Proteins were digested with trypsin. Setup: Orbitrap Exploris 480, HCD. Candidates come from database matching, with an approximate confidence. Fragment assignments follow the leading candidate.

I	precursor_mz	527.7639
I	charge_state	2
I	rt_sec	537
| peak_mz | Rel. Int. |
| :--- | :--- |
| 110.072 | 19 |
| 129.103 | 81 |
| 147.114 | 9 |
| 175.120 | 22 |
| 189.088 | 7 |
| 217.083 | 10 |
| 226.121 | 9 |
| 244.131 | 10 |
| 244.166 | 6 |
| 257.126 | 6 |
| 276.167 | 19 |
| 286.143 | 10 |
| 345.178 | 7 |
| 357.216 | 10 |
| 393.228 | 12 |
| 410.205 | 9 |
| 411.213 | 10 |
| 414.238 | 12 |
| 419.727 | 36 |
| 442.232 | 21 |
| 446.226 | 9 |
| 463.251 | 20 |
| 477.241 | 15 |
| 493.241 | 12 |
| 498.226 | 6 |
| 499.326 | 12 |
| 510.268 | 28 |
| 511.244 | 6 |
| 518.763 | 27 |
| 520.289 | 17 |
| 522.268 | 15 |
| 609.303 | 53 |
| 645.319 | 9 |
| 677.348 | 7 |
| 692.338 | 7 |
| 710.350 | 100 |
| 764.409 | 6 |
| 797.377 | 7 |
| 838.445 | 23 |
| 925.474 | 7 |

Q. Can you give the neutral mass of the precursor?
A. Mass (neutral) 1053.513 Da, computed as (m/z − 1.00728) × 2.

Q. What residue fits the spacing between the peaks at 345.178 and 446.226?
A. Peak-to-peak difference 101.048; matches threonine (T), residue mass 101.048.

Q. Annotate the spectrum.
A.
  710.350 y6
  609.303 y5
  419.727 y7^2+
  518.763 precursor-18^2+
  838.445 y7
  175.120 y1
  522.268 y4
  477.241 y8^2+
  393.228 y3
  411.213 y7-17^2+
  217.083 b2
  244.131 int(DK)
  446.226 b4
  692.338 y6-18
  189.088 a2
  345.178 b3

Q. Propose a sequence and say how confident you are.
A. TDKTSEFAR
Assignment confidence: secure

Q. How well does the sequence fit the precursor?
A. Error +3.9 ppm vs. calculated m/z 527.7618.

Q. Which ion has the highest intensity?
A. The ion y6 gives the peak at m/z 710.350; it corresponds to the last 6 residues (TSEFAR), charge 1+.